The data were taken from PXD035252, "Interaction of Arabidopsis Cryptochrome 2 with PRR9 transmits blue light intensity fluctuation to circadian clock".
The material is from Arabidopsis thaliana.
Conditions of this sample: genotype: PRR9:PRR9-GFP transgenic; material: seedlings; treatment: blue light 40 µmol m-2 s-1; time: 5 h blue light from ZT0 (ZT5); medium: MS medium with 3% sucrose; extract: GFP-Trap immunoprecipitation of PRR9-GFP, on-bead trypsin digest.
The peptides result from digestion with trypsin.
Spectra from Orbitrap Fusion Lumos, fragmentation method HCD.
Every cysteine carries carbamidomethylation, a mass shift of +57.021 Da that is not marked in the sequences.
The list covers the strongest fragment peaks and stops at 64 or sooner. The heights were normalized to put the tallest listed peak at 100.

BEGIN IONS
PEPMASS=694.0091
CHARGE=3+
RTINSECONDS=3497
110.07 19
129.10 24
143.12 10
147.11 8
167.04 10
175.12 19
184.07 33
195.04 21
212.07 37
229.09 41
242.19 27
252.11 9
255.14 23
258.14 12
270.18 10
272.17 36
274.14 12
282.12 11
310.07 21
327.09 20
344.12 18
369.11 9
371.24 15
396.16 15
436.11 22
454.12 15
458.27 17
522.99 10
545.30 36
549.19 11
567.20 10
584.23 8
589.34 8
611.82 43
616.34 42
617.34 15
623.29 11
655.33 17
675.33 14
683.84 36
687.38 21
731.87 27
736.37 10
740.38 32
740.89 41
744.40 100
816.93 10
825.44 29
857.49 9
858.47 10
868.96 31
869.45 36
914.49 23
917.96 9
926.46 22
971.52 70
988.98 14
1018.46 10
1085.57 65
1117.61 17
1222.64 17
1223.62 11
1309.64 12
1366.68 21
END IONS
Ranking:
* NNDSGLLGSHNGGLGAASSVPR (confidence 0.99)
PTMs: none
Chemical formula: C84H138N30O32
Error: -1.9 ppm
Share of listed intensity explained: 75%
Backbone bonds with an ion: 19 of 21
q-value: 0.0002
Assignments: 110.07 immonium H, 175.12 y1+, 212.07 b2-NH3+, 229.09 b2+, 252.11 int HN, 255.14 y2-NH3+, 258.14 int SGL, 272.17 y2+, 274.14 int SSV, 282.12 int GSH, 327.09 b3-NH3+, 344.12 b3+, 371.24 y3+, 396.16 int GSHN, 458.27 y4+, 545.30 y5+, 584.23 b6-NH3+, 611.82 y13++, 616.34 y6+, 655.33 y14++, 675.33 y15-NH3++, 683.84 y15++, 687.38 y7+, 731.87 y16-NH3++, 740.38 y16++, 740.89 y16++ isotope, 744.40 y8+, 816.93 y18-NH3++, 825.44 y18++, 857.49 y9+, 868.96 y19++, 869.45 y19++ isotope, 914.49 y10+, 917.96 y20-NH3++, 926.46 y20++, 971.52 y11+, 1085.57 y12+, 1222.64 y13+, 1366.68 y15+